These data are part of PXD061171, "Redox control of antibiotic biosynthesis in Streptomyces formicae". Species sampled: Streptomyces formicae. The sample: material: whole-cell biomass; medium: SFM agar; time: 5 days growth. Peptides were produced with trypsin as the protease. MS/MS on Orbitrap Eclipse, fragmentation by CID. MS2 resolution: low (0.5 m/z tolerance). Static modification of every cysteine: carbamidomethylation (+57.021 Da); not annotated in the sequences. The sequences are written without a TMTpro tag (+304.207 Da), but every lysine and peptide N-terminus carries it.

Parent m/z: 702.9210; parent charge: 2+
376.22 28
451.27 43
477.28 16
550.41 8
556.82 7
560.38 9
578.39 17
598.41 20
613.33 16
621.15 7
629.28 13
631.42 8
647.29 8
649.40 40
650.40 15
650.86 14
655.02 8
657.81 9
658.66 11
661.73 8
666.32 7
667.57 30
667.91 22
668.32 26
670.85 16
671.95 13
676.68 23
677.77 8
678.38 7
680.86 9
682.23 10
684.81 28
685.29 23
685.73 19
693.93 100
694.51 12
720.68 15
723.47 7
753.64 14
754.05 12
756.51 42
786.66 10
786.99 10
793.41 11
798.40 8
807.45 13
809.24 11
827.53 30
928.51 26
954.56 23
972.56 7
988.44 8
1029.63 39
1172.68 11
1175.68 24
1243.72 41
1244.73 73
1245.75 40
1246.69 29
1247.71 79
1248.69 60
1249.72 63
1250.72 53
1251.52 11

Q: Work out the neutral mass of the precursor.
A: The expression (m/z − 1.00728) × 2 evaluates to 1403.827 Da.

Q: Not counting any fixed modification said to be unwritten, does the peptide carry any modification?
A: No, there is none to report.

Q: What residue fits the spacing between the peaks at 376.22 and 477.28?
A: The gap equals 101.06 and corresponds to threonine (T), which has a residue mass of 101.05.

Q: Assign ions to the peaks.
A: 451.27 -> y1, 598.41 -> y2, 756.51 -> y4, 827.53 -> y5, 928.51 -> y6, 1029.63 -> y7, 376.22 -> b1, 477.28 -> b2, 578.39 -> b3, 649.40 -> b4, 807.45 -> b6, 954.56 -> b7, 560.38 -> b3-H2O, 631.42 -> b4-H2O, 550.41 -> a3, 678.38 -> a5, 693.93 -> prec-H2O^2, 650.40 -> b4 isotope

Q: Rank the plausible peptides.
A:
1. ATTAGTFK, confident, 99%

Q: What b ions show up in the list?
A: b1, b2, b3, b4, b6 and b7.

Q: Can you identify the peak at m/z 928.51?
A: mz=928.51; ion=y6; description=the last 6 residues (TAGTFK), charge 1+

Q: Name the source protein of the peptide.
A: Cholesterol esterase (KY5_5546, A0A291QGF0), residues 183 to 190.

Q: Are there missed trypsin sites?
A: It has none.